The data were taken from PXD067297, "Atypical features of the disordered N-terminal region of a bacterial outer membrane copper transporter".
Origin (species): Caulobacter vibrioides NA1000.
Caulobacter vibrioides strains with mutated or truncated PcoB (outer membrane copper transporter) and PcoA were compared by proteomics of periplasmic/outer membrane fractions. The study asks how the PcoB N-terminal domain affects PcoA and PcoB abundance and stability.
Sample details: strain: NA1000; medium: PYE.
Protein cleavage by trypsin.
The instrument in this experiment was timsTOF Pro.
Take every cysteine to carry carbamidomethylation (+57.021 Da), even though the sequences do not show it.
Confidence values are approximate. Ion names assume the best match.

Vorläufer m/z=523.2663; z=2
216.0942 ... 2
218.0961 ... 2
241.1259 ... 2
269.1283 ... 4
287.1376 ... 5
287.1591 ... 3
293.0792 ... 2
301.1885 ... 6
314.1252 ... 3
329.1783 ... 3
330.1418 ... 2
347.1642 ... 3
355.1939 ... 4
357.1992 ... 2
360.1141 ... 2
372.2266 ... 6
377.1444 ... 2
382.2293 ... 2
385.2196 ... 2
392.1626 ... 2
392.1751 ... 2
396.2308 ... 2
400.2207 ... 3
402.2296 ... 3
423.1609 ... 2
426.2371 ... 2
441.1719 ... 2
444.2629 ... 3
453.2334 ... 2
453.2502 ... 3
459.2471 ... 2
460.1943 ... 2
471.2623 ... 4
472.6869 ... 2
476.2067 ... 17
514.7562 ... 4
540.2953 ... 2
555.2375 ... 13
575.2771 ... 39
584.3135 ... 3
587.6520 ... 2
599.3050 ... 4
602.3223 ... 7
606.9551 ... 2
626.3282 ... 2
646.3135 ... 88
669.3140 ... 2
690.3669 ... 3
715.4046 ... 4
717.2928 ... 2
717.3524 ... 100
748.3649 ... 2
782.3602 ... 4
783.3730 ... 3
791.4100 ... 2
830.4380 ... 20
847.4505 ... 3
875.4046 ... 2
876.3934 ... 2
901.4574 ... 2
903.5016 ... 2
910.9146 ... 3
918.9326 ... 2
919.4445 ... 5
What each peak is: y7 at 717.35, y6 at 646.31, y5 at 575.28, y8 at 830.44, y4 at 476.21, a4 at 301.19, b6 at 471.26, precursor-NH3++ at 514.76, b4 at 329.18, y3 at 347.16, b6-H2O at 453.25, b5 at 400.22, y3-NH3 at 330.14, y9 at 901.46, b3 at 216.09
Top candidate: GSALAAVEGRD
Posterior probability: 99%
Mods: none; Molecular formula: C42H72N14O17; Precursor error: -1.9 ppm; Explained intensity: 67%; Bonds covered: 7 of 10; Specificity: one end was not made by the enzyme; Order not shown by the fragments: G1-S2, G9-D11